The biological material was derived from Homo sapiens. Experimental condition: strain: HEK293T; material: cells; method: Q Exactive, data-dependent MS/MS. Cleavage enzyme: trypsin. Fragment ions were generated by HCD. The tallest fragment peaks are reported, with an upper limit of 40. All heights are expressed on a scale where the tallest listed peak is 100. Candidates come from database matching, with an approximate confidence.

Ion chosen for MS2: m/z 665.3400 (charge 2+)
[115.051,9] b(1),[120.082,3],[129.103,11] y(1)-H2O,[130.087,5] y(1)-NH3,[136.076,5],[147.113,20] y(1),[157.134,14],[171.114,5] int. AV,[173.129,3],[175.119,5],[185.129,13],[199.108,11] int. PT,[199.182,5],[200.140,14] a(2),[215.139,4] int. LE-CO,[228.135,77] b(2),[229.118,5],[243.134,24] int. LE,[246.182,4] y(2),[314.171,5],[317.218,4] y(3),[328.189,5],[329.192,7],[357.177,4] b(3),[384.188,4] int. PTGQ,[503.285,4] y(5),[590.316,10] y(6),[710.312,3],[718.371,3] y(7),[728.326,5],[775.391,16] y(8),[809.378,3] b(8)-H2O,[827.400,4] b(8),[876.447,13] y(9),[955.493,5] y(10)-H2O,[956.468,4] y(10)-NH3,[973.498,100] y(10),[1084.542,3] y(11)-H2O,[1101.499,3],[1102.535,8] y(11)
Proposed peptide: (carb)-ALEPTGQSGEAVK
ID confidence: almost certain
Molecular formula: C55H92N16O22
Precursor error: +6.2 ppm
Matched intensity: 82%
Backbone bonds with an ion: 11 of 12
Protein: Negative elongation factor B (NELFB, Q8WX92)
Residues whose order the peaks leave open: G9-E10